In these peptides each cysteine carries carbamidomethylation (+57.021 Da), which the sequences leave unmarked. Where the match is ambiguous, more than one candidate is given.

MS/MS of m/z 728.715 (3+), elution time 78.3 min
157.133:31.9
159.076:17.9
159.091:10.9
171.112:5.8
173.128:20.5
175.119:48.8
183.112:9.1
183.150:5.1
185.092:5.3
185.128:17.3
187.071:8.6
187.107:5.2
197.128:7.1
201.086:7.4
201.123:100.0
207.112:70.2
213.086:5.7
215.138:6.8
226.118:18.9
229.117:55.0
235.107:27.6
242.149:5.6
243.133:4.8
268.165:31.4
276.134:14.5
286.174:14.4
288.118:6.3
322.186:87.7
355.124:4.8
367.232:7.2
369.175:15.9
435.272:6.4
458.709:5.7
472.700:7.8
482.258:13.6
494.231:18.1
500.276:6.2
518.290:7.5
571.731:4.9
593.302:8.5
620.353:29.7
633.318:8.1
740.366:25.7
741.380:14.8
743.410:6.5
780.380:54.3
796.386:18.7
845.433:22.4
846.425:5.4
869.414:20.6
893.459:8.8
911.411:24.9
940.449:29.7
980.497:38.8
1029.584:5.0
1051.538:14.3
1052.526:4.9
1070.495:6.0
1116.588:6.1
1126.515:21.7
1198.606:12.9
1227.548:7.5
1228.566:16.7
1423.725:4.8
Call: ALTVFQTPQFASLCGQIFR - 99%
Elemental formula: C100H154N26O27S
Calculated monoisotopic mass: 2183.1197 Da
Intensity explained: 36%
Cleavages seen: 12 of 18
Precursor neutral mass: 2183.123 Da
Residues whose order the peaks leave open: A1-L2, V4-T7, P8-Q9, G15-Q16
Annotated peaks:
| m/z | ion |
|---|---|
| 322.186 | y(2) |
| 780.380 | y(6) |
| 175.119 | y(1) |
| 980.497 | y(8) |
| 157.133 | a(2) |
| 268.165 | b(3)-H2O |
| 620.353 | y(5) |
| 185.128 | b(2) |
| 286.174 | b(3) |
| 1051.538 | y(9) |
| 1198.606 | y(10) |
| 893.459 | y(7) |
| 367.232 | b(4)-H2O |
| 743.410 | b(7)-H2O |
| 435.272 | y(3) |
| 1116.588 | b(10)-NH3 |
| 1423.725 | y(12) |

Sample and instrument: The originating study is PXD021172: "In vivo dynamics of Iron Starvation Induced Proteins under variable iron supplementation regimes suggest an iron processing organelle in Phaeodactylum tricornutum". In terms of species, the sample is from Phaeodactylum tricornutum. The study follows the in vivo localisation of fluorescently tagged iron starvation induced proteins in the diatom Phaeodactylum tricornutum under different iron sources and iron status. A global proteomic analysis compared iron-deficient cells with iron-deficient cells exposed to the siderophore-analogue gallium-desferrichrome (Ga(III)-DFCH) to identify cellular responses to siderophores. Enzyme: trypsin. Instrument of acquisition: Q Exactive Plus.